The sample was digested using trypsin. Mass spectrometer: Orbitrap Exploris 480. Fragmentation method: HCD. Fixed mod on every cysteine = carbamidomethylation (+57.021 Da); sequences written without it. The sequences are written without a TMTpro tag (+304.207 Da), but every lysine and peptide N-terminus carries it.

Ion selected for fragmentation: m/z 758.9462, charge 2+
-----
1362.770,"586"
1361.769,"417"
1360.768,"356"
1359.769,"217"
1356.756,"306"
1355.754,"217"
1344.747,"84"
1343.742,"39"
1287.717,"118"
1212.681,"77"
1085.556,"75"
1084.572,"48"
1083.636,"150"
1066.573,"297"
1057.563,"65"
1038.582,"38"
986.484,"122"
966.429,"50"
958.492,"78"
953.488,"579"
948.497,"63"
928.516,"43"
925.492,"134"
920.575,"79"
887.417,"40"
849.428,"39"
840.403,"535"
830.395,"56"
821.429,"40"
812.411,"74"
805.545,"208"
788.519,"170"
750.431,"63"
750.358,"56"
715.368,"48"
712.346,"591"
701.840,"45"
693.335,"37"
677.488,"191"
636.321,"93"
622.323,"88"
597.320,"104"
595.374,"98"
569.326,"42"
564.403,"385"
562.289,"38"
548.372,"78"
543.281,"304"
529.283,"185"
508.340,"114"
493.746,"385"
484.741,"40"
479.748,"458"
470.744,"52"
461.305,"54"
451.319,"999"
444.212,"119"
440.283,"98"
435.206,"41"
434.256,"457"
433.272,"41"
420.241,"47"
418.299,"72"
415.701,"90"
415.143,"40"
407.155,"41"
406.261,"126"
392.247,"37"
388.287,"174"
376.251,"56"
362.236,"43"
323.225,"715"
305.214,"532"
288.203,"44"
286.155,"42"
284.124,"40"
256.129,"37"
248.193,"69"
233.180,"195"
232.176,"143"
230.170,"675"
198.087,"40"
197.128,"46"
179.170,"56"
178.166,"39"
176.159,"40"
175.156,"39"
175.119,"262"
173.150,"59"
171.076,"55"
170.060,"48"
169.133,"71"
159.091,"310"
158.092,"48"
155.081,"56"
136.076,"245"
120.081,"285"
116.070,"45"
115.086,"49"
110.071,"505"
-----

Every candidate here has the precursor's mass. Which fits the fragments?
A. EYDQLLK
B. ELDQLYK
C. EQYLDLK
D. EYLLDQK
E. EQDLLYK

Answer: A
b and y ions with a match: 12 for A, 4 for B, 6 for C, 6 for D and 4 for E.

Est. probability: 99%
Marked peaks: 451.32 [y1]; 564.40 [y2]; 677.49 [y3]; 805.55 [y4]; 920.58 [y5]; 1083.64 [y6]; 434.26 [b1]; 597.32 [b2]; 712.35 [b3]; 840.40 [b4]; 953.49 [b5]; 1066.57 [b6]; 788.52 [y4-NH3]; 406.26 [a1]; 569.33 [a2]; 812.41 [a4]; 925.49 [a5]; 1038.58 [a6]; 750.43 [parent-NH3^2]; 407.16 [int(YDQ)]; 136.08 [Y immonium]; 305.21 [intact tag]